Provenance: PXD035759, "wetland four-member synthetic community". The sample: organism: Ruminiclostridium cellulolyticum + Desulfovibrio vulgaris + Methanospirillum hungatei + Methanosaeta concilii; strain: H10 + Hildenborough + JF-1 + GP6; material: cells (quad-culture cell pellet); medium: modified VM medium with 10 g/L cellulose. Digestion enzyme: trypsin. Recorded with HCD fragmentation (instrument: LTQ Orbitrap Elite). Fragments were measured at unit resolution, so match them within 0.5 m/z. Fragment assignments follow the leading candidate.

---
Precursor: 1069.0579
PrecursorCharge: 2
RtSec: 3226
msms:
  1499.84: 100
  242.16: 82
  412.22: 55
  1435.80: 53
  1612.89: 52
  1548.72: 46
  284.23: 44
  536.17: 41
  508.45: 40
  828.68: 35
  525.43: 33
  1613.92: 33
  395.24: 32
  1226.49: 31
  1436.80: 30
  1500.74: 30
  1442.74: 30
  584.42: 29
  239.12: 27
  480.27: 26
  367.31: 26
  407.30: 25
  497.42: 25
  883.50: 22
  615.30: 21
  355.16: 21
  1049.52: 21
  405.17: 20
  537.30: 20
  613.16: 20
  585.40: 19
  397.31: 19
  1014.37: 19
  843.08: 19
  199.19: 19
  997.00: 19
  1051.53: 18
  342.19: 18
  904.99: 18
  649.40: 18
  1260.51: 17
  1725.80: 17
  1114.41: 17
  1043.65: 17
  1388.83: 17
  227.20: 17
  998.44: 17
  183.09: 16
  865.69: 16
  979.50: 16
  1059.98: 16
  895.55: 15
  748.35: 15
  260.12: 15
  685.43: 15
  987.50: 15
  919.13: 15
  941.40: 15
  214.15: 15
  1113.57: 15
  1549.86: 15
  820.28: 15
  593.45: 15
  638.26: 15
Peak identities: [(260.12, "y2"), (407.30, "y3"), (536.17, "y4"), (649.40, "y5"), (883.50, "y7"), (998.44, "y8"), (1113.57, "y9"), (1226.49, "y10"), (1442.74, "y12"), (1499.84, "y13"), (1612.89, "y14"), (1725.80, "y15"), (284.23, "b3"), (412.22, "b4"), (525.43, "b5"), (638.26, "b6"), (242.16, "y2-H2O"), (395.24, "b4-NH3"), (508.45, "b5-NH3"), (497.42, "a5"), (1059.98, "precursor-H2O(2+)"), (537.30, "y4 13C"), (1500.74, "y13 13C"), (1613.92, "y14 13C")]
Peptide: GLLQIIGSEIDDAYIEM[+15.9949]LK (prob. 0.99)
Modifications: oxidation on M17
Chemical formula: C95H157N21O32S
Theoretical neutral mass: 2136.1024 Da
Precursor mass error: -0.6 ppm
Bond coverage: 13 of 18
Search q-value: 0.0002
From protein: Phosphoglucomutase (Ccel_1417, B8I1H3)
Position in protein: 196-214
Protein's organism: Ruminiclostridium cellulolyticum
Order taken from the database: G1-L3, S8-E9, A13-Y14, L18-K19